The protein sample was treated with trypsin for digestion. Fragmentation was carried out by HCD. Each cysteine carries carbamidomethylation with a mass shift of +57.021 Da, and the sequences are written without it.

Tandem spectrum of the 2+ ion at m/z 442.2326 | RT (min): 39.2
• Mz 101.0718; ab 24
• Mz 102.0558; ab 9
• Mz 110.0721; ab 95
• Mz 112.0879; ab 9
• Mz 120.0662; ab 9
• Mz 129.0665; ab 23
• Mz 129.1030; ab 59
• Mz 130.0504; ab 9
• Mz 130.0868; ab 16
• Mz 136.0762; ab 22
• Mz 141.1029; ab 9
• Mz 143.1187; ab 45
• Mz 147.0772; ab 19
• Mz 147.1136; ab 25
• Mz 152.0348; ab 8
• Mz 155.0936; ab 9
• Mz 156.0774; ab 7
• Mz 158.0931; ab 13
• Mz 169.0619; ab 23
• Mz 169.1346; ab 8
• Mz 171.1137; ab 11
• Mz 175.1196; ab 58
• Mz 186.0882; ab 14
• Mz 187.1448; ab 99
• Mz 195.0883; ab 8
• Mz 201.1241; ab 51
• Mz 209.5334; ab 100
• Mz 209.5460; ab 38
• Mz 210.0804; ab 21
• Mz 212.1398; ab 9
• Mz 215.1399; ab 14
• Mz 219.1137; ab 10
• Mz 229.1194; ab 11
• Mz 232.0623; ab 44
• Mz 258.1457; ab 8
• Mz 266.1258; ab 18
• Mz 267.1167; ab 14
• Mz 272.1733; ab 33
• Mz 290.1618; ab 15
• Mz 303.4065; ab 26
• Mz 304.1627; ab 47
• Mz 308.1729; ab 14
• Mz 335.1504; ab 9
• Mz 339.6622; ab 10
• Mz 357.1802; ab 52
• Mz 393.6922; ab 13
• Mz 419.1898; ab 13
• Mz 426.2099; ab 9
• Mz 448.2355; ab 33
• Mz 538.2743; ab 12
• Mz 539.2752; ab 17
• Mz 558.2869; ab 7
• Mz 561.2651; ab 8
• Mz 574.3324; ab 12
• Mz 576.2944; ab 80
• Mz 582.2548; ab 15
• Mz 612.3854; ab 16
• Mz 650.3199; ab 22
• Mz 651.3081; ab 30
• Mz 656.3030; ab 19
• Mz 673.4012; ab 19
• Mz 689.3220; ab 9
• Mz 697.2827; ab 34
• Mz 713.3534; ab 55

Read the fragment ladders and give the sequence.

A precursor at m/z 442.2326 with charge 2+ means a neutral mass of 882.451 Da.

y series, read from the C-terminus, starting from water plus a proton (19.018):
y1 175.1196: +156.1018 = R
y2 335.1504: +160.0308 = C(+57.02)
y3 448.2355: +113.0851 = L/I
y4 576.2944: +128.0589 = Q
y5 713.3534: +137.0590 = H
From: last y ion; to: whole peptide (MH+); difference: 170.10 = a gap that may be A + V, or G + L/I (this step gives no order)

b ladder, read from the N-terminal end, beginning with a proton (1.007):
b2 171.1137: +170.1064 = a gap that may be A + V, or G + L/I (this step gives no order)
b3 308.1729: +137.0592 = H

These steps get as far as {170.1064}HQLCR, leaving the gaps open. I and L are not distinguished.

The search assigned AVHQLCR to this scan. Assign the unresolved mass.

170.1064 Da is AV, whose residues add up to 170.106.
Whole peptide: calculated 882.449 Da, measured 882.451.

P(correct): 0.98
Identified fragments:
101.07	immonium Q
110.07	immonium H
112.09	immonium R-NH3
143.12	a2
158.09	y1-NH3
171.11	b2
175.12	y1
290.16	b3-H2O
308.17	b3
335.15	y2
357.18	y5 2+
448.24	y3
558.29	y4-H2O
576.29	y4
713.35	y5